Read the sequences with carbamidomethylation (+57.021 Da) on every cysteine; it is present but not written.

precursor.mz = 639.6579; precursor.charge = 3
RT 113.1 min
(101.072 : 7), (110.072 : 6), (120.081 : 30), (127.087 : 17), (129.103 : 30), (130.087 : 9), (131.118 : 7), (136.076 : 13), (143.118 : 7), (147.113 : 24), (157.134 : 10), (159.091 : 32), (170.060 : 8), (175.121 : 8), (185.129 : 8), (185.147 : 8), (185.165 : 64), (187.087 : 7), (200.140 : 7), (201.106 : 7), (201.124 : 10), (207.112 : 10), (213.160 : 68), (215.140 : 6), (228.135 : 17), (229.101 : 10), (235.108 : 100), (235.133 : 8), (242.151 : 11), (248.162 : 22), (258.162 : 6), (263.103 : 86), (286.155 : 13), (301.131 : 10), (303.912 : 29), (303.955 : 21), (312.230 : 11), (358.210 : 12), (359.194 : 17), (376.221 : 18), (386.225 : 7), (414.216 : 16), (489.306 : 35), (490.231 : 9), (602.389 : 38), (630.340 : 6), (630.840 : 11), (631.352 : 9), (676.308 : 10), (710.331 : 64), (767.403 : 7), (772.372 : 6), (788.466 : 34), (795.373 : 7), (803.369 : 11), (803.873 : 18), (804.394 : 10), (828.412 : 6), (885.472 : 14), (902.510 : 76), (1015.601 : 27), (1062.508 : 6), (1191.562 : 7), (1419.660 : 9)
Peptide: VLVWPMEFSHWMNIK
ID confidence: 99%
Theoretical neutral mass: 1915.9477 Da
Intensity explained: 32%
Bonds covered: 8 of 14
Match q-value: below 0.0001
Peaks accounted for: 213.160 -> b2, 185.165 -> a2, 710.331 -> y11^2, 159.091 -> immonium W, 120.081 -> immonium F, 129.103 -> y1-18, 147.113 -> y1, 803.873 -> y12^2 iso1, 803.369 -> y12^2, 312.230 -> b3, 1419.660 -> y11, 130.087 -> y1-17, 1191.562 -> y9, 110.072 -> immonium H, 828.412 -> y6, 772.372 -> b12^2, 1062.508 -> y8
Likely co-fragmented peptide: DFINWLIQTK, 2+, precursor 639.35. Ions: 248.162 -> y2, 263.103 -> b2, 376.221 -> y3, 489.306 -> y4, 490.231 -> b4, 602.389 -> y5, 676.308 -> b5, 788.466 -> y6, 902.510 -> y7, 1015.601 -> y8

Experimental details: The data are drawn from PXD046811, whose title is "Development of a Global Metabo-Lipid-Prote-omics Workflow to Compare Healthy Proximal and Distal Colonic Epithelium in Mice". This sample is of Mus musculus origin. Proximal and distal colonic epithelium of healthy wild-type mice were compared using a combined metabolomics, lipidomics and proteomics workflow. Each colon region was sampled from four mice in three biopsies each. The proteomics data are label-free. Sample conditions: genotype: wild type; health: healthy. The proteins were cleaved with trypsin. Note that the data were acquired on Q Exactive HF-X with HCD fragmentation.